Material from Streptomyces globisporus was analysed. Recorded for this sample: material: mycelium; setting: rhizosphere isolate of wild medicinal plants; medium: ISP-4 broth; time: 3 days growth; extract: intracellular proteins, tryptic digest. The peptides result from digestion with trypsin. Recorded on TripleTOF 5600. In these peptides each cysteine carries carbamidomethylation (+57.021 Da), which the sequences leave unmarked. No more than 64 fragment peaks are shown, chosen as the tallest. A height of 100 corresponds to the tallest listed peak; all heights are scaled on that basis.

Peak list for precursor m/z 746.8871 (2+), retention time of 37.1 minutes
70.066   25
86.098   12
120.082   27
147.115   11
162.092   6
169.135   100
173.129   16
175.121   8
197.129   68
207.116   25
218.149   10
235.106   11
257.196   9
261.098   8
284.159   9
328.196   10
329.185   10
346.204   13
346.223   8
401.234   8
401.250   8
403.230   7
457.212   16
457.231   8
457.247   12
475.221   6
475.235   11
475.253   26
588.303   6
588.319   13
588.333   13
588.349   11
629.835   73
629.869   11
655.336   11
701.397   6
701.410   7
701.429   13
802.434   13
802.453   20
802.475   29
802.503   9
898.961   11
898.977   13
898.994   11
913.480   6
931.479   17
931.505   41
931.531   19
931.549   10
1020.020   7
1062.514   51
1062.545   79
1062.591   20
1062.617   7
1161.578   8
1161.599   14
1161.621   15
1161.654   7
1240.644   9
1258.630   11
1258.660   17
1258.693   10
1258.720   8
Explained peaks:
ion	m/z
imm P	70.066
imm L/I	86.098
imm F	120.082
y1	147.115
PV internal	197.129
a2	207.116
y2	218.149
b2	235.106
SPV internal	284.159
y3-H2O	328.196
y3-NH3	329.185
y3	346.204
PVME internal	457.212
y4-H2O	457.247
METL internal	475.221
y4	475.253
y5	588.333
y11^2	629.835
y6	701.410
y7	802.475
y8	931.505
y9	1062.545
y10	1161.621
y11-H2O	1240.644
y11	1258.660
Best match: FSPVMETLIEQAK 99%
Molecular formula: C67H109N15O21S; Calculated mass: 1491.7643 Da; Precursor error: -3.1 ppm; Intensity explained: 52%; From protein: Phosphoribosylformylglycinamidine synthase subunit PurQ (purQ, A0A927BJ19); Organism: Streptomyces globisporus; Precursor neutral mass: 1491.760 Da; Residues the ladder does not order: F1-S2